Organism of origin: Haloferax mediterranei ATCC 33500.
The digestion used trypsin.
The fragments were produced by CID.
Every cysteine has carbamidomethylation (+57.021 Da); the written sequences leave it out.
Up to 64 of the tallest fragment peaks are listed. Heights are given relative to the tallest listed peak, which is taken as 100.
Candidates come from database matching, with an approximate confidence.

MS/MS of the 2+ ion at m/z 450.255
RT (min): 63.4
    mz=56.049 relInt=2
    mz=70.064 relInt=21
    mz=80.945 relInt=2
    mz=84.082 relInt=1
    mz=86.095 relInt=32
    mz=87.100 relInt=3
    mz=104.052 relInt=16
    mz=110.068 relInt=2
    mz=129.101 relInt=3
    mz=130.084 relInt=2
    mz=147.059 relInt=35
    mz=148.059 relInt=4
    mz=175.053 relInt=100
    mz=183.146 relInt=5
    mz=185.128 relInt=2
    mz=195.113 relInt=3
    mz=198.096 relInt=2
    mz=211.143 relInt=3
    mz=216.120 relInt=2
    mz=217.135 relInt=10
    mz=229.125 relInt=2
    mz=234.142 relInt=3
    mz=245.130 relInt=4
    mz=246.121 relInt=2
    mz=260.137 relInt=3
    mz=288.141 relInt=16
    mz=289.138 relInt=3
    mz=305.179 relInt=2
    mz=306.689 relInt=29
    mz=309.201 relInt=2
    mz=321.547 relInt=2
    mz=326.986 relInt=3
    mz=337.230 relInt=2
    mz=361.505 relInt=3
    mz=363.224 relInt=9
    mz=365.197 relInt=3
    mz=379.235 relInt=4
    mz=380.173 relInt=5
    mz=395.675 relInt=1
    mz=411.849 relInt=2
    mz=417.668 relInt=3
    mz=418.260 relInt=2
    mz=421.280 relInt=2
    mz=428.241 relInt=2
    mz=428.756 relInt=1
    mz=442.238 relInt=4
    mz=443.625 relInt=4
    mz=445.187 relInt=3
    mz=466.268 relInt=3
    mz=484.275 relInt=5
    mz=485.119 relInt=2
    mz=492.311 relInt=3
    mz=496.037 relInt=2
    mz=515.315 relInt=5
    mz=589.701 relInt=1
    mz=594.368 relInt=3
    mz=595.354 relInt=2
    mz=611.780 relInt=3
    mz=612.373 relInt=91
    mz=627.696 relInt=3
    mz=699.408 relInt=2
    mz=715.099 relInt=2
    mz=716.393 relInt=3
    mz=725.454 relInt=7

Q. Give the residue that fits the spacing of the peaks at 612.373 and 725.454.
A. The match is leucine or isoleucine (L/I): gap 113.081, residue mass 113.084.

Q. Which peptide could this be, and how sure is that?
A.
* [Carbamyl]-MIPPIASK, good, 90%

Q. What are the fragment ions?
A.
  234.14 y_2+
  305.18 y_3+
  418.26 y_4+
  515.32 y_5+
  612.37 y_6+
  306.69 y_6++
  725.45 y_7+
  363.22 y_7++
  175.05 b_1+
  288.14 b_2+
  129.10 y_1-H2O+
  130.08 y_1-NH3+
  594.37 y_6-H2O+
  595.35 y_6-NH3+
  147.06 a_1+
  260.14 a_2+
  183.15 int(IP-CO)
  185.13 int(IA)
  195.11 int(PP)
  211.14 int(IP)
  379.24 int(PPIA)
  421.28 int(IPPI)
  70.06 immonium P
  84.08 immonium K-NH3
  86.10 immonium L/I
  104.05 immonium M
  87.10 immonium L/I iso1

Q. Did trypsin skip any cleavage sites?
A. The peptide contains none.

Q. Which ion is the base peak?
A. The annotation at m/z 175.053 is b_1+, which stands for the first residue (M), charge 1+.

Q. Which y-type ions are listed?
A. y2, y3, y4, y5, y6 and y7.

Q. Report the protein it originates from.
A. proline dehydrogenase (yusM, I3R1E5), residues 1 to 8.